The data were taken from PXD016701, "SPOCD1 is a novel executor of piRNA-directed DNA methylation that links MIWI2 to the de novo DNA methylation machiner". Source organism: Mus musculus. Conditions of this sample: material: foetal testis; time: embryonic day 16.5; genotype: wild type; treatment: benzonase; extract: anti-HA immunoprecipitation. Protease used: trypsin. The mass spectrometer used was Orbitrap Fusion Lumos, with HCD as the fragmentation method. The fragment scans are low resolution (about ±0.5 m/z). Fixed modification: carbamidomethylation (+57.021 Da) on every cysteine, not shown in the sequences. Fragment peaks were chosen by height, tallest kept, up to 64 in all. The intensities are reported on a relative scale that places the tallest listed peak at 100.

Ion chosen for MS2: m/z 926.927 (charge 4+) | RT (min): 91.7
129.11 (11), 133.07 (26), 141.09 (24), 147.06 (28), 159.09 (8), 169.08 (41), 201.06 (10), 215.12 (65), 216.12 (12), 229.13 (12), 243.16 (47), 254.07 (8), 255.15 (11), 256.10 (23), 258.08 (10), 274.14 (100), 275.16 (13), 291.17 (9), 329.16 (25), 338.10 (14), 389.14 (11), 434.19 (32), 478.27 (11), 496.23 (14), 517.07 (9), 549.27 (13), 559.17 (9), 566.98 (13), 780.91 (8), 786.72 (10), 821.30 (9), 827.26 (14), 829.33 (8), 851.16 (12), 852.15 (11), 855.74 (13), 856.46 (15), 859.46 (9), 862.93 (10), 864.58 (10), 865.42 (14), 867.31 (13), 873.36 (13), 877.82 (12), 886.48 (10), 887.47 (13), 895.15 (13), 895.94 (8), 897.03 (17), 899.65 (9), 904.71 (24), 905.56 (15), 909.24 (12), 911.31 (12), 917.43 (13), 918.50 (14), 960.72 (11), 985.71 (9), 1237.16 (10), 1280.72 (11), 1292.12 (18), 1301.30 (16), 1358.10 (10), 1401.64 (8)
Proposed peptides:
- EILGTAQSVGCN[Deamidated]VDGRHPHDIIDDINSGAVECPAS (uncertain, 45%)
- EILGTAQSVGCNVDGRHPHDIIDDIN[Deamidated]SGAVECPAS (outside chance, 15%)
- EILGTAQ[Deamidated]SVGCNVDGRHPHDIIDDINSGAVECPAS (outside chance, 5%)
- EILGTAQSVGCNVDGR[Deamidated]HPHDIIDDINSGAVECPAS (outside chance, 5%)
The site of the modification is ambiguous.
Precursor neutral mass: 3703.679 Da
Assigned peaks, taking the likeliest candidate:
y2-H2O: 159.09
a2: 215.12
b2: 243.16
y3-H2O: 256.10
y3: 274.14
y4: 434.19
b5-H2O: 496.23
y9-H2O: 859.46
b9: 899.65
y25+++: 917.43
b24-H2O++: 1292.12
b24++: 1301.30
b25++: 1358.10